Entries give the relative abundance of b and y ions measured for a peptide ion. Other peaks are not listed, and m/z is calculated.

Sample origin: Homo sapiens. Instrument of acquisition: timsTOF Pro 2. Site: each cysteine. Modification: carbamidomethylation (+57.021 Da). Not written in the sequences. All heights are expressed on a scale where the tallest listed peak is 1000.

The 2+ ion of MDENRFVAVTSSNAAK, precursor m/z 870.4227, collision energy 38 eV
289.1870/1000 [y3]  577.2940/976 [y6]
678.3417/590 [y7]  777.4101/446 [y8]
793.3298/795 [b6]  848.4472/133 [y9]
892.3982/313 [b7]  963.4353/446 [b8]
1062.5037/410 [b9]  1094.5841/157 [y11]
1337.6155/120 [b12]

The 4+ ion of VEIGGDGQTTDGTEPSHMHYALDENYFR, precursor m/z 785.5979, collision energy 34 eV
229.1183/643 [b2]  322.1874/500 [y2]
342.2024/778 [b3]  399.2238/317 [b4]
456.2453/270 [b5]  571.2722/603 [b6]
599.2936/460 [y4]  664.3069/1000 [y10++]
728.3362/183 [y5]  729.8271/793 [y11++]
756.3522/524 [b8]  843.3632/587 [y6]
857.4000/397 [b9]  890.3990/492 [y14++]
954.9203/286 [y15++]  956.4472/508 [y7]
958.4476/198 [b10]  1005.4442/603 [y16++]
1027.4844/579 [y8]  1033.9548/873 [y17++]
1073.4746/246 [b11]  1091.4684/413 [y18++]
1092.4685/651 [b21++]  1141.9922/111 [y19++]
1190.5476/325 [y9]  1192.5160/968 [y20++]
1285.0560/603 [y22++]  1327.6066/79 [y10]
1342.5696/79 [y23++]  1458.6471/238 [y11]
1595.7059/246 [y12]

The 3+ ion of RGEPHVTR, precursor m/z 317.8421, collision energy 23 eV
214.1299/156 [b2]  256.6506/210 [y4++]
276.1666/254 [y2]  289.1457/183 [b5++]
305.1770/289 [y5++]  343.1725/815 [b3]
375.2350/1000 [y3]  389.2037/153 [b7++]
440.2252/153 [b4]  512.2939/593 [y4]
577.2841/106 [b5]  609.3467/180 [y5]
795.4108/94 [y7]

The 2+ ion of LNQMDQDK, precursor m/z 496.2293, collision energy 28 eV
228.1343/240 [b2]  262.1397/437 [y2]
356.1928/293 [b3]  487.2333/473 [b4]
505.2253/234 [y4]  602.2603/245 [b5]
636.2657/335 [y5]  764.3243/1000 [y6]
845.3458/275 [b7]  878.3672/371 [y7]

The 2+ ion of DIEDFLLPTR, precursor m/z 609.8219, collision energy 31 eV
373.2194/286 [y3]  473.1878/1000 [b4]
486.3035/626 [y4]  599.3875/483 [y5]
746.4559/308 [y6]  846.4244/110 [b7]
861.4829/396 [y7]  990.5255/406 [y8]

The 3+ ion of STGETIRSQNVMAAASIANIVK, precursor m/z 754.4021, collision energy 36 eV
473.3082/174 [y4]  476.1987/624 [b5]
479.2900/269 [y10++]  537.7623/1000 [b10++]
544.3453/409 [y5]  587.2966/215 [b11++]
652.8168/691 [b12++]  657.4294/289 [y6]
688.3354/510 [b13++]  723.8539/523 [b14++]
744.4614/503 [y7]  745.3839/510 [b7]
758.9113/201 [y15++]  759.3725/396 [b15++]
802.8885/376 [b16++]  815.4985/543 [y8]
836.9618/570 [y16++]  859.4305/543 [b17++]
886.5356/376 [y9]  893.5038/262 [y17++]
944.0276/349 [y18++]  957.5728/383 [y10]
960.4745/174 [b9]  1008.5126/228 [b20++]
1037.0597/866 [y20++]  1074.5175/315 [b10]
1088.6133/456 [y11]  1173.5858/389 [b11]
1304.6263/302 [b12]

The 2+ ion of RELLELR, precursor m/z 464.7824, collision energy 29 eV
288.2030/885 [y2]  399.2350/542 [b3]
417.2456/479 [y3]  512.3191/208 [b4]
530.3297/656 [y4]  641.3617/958 [b5]
643.4138/552 [y5]  754.4457/427 [b6]
772.4564/1000 [y6]

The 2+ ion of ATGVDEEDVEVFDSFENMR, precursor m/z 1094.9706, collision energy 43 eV
329.1819/311 [b4]  420.2024/670 [y3]
444.2089/631 [b5]  549.2449/194 [y4]
573.2515/262 [b6]  696.3134/505 [y5]
702.2941/214 [b7]  783.3454/223 [y6]
817.3210/398 [b8]  898.3723/670 [y7]
916.3894/1000 [b9]  1045.4320/369 [b10]
1045.4408/718 [y8]  1144.5005/592 [b11]
1144.5092/107 [y9]  1273.5518/301 [y10]
1291.5688/97 [b12]  1372.6201/553 [y11]
1487.6471/97 [y12]

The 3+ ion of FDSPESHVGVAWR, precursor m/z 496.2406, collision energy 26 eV
263.1026/228 [b2]  350.1347/312 [b3]
361.1983/195 [y2]  400.6641/375 [b7++]
412.7299/158 [y7++]  432.2354/265 [y3]
456.2459/338 [y8++]  478.7090/228 [b9++]
520.7672/309 [y9++]  531.3038/195 [y4]
569.2936/408 [y10++]  588.3253/257 [y5]
612.8096/1000 [y11++]  663.2620/92 [b6]
670.3231/496 [y12++]  687.3937/379 [y6]
800.3210/243 [b7]  824.4526/224 [y7]
899.3893/140 [b8]  911.4846/217 [y8]
956.4108/125 [b9]  1040.5272/206 [y9]
1137.5800/92 [y10]

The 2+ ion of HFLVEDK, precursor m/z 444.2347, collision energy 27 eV
262.1397/444 [y2]  285.1346/376 [b2]
391.1823/424 [y3]  398.2187/601 [b3]
490.2508/396 [y4]  497.2871/531 [b4]
603.3348/980 [y5]  626.3297/322 [b5]
741.3566/161 [b6]  750.4033/1000 [y6]

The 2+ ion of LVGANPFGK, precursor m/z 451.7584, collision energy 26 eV
204.1343/56 [y2]  270.1812/36 [b3]
351.2027/38 [y3]  448.2554/132 [y4]
455.2613/54 [b5]  552.3140/39 [b6]
562.2984/62 [y5]  633.3355/38 [y6]
690.3569/1000 [y7]  699.3824/14 [b7]
756.4039/13 [b8]  789.4254/104 [y8]

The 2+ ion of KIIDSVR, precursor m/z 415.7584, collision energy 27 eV
242.1863/46 [b2]  274.1874/70 [y2]
355.2704/16 [b3]  361.2194/165 [y3]
470.2973/20 [b4]  476.2463/209 [y4]
557.3293/13 [b5]  589.3304/1000 [y5]
656.3978/26 [b6]  702.4145/571 [y6]